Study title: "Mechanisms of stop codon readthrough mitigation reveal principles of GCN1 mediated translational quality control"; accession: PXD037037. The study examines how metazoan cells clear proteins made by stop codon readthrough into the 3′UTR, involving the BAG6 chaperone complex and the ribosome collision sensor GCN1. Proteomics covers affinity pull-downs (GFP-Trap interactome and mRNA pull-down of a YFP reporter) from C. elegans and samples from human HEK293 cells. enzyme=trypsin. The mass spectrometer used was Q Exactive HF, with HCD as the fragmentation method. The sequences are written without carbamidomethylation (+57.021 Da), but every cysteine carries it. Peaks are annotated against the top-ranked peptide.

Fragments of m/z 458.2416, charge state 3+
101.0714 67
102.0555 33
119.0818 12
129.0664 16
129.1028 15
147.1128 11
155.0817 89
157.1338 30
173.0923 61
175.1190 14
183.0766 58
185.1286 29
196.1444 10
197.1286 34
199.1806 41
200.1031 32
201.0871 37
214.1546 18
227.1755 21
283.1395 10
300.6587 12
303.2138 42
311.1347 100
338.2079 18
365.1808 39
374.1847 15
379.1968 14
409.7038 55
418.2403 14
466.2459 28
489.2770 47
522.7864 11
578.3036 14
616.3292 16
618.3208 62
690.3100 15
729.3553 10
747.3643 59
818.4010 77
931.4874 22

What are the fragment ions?
101.0714 = imm(Q), 102.0555 = a(1), 129.1028 = y(1)-H2O, 147.1128 = y(1), 157.1338 = internal LA-CO, 173.0923 = a(2), 183.0766 = b(2)-H2O, 185.1286 = internal LA, 199.1806 = internal LL-CO, 200.1031 = internal AQ, 201.0871 = b(2), 227.1755 = internal LL, 300.6587 = y(5)-H2O²⁺, 303.2138 = y(2), 311.1347 = b(3)-H2O, 365.1808 = y(6)-H2O²⁺, 374.1847 = y(6)²⁺, 409.7038 = y(7)²⁺, 418.2403 = y(3), 466.2459 = y(8)²⁺, 489.2770 = y(4), 522.7864 = y(9)²⁺, 578.3036 = y(10)-NH3²⁺, 618.3208 = y(5), 729.3553 = y(6)-H2O, 747.3643 = y(6), 818.4010 = y(7), 931.4874 = y(8)

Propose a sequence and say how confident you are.
1) EAQLLAEEADRK, probability 99%

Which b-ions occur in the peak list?
b2.